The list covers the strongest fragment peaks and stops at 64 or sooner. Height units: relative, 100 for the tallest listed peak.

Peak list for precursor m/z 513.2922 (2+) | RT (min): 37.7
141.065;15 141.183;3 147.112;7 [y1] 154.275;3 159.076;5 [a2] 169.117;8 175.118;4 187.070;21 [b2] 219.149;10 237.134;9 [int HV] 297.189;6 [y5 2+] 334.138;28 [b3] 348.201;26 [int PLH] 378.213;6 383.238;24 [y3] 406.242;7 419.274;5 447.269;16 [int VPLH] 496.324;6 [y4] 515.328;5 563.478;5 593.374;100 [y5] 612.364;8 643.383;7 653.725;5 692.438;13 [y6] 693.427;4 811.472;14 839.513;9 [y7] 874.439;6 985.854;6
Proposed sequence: GEFVPLHVK (0.99)
Molecular formula: C49H76N12O12; Error: -0.7 ppm; Intensity explained: 69%; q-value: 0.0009; Order not shown by the fragments: G1-E2, H7-V8

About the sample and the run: This one is from Arabidopsis thaliana. The proteins were cleaved with trypsin.